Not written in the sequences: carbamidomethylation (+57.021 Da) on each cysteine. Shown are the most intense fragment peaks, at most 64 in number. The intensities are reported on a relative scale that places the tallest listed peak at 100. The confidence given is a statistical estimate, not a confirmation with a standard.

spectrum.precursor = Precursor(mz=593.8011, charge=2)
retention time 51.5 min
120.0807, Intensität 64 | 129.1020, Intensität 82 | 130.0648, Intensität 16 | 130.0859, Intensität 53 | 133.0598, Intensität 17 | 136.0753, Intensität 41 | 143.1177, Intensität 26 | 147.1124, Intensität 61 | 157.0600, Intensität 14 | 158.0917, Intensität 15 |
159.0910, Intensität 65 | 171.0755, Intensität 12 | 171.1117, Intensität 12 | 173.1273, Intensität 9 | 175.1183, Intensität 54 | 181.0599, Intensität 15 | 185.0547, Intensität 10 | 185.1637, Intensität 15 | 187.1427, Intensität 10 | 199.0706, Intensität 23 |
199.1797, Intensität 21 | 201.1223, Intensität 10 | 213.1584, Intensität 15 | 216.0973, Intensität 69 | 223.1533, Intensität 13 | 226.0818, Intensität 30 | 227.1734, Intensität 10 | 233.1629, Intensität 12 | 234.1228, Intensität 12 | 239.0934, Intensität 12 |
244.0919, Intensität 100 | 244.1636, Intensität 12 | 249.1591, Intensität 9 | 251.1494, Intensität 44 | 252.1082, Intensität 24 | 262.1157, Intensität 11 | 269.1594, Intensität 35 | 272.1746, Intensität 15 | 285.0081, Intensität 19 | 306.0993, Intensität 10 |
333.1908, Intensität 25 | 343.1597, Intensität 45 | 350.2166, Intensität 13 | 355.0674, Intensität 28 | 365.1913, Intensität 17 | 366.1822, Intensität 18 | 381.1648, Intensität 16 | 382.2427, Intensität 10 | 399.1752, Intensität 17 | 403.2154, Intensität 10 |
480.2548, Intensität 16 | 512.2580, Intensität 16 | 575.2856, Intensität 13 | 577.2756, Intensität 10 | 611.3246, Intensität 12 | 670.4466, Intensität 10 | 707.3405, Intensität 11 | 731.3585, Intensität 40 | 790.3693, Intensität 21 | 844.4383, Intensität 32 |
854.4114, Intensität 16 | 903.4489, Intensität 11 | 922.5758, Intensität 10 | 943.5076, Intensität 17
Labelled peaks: 147.11 y1 +K, 333.19 y2 +W, 480.25 y3 +F, 731.36 y5 +HN, 366.18 y5²⁺, 844.44 y6 +L, 943.51 y7 +V, 244.09 b2 +NE, 343.16 b3 +V, 707.34 b6 +LHN, 854.41 b7 +F, 129.10 y1-H2O, 130.09 y1-NH3, 577.28 y4-NH3, 226.08 b2-H2O, 575.29 b5-H2O, 216.10 a2, 185.16 int VL-CO, 213.16 int VL, 223.15 int LH-CO, 234.12 int NF-CO, 251.15 int LH, 252.11 int HN, 262.12 int NF, 350.22 int VLH, 365.19 int LHN, 399.18 int HNF, 512.26 int LHNF, 120.08 immonium F, 159.09 immonium W
Putative IDs:
  NEVLHNFWK (confidence 99%)
Modified residues: none; Matched intensity: 63%; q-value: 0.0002; Protein: TATA box-binding protein-associated factor RNA polymerase I subunit B (Taf1b, P97358); Taxon: Mus musculus; Order not shown by the fragments: N1-E2, H5-N6

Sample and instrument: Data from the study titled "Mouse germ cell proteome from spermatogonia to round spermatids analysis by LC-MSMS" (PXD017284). The biological material was derived from Mus musculus. Recorded for this sample: material: male germ cells; fraction: fraction 4. Enzymatic digestion was performed using trypsin. Precursors were fragmented using HCD; instrument: Q Exactive HF.